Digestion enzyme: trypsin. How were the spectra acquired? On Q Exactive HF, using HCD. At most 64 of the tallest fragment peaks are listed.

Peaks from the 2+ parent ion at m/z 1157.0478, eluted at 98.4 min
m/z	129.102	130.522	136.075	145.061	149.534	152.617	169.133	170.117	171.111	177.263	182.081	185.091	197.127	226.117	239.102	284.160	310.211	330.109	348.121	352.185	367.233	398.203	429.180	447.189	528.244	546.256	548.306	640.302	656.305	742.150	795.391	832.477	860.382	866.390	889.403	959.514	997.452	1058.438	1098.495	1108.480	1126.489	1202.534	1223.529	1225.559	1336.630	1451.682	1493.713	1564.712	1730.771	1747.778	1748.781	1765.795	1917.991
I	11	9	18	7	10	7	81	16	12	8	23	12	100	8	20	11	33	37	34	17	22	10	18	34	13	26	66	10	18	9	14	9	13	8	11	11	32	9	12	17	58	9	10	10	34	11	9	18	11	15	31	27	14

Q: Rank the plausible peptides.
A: ESMVVQWHEPINNGGSPVIGY, 0.99

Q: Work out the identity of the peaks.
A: [(182.081, "y1"), (239.102, "y2"), (352.185, "y3"), (548.306, "y5"), (348.121, "b3"), (447.189, "b4"), (546.256, "b5"), (997.452, "b8"), (1126.489, "b9"), (1336.630, "b11"), (1564.712, "b13"), (1765.795, "b16"), (330.109, "b3-H2O"), (429.180, "b4-H2O"), (528.244, "b5-H2O"), (656.305, "b6-H2O"), (1108.480, "b9-H2O"), (1747.778, "b16-H2O"), (1098.495, "a9"), (145.061, "int(GS)"), (169.133, "int(PV-CO)"), (171.111, "int(IG)"), (185.091, "int(SP)"), (197.127, "int(PV)"), (284.160, "int(SPV)"), (310.211, "int(PVI)"), (367.233, "int(PVIG)"), (136.075, "immonium Y"), (1748.781, "b16-H2O isotope")]

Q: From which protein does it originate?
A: Titin (Ttn, A2ASS6), residues 25226 to 25246.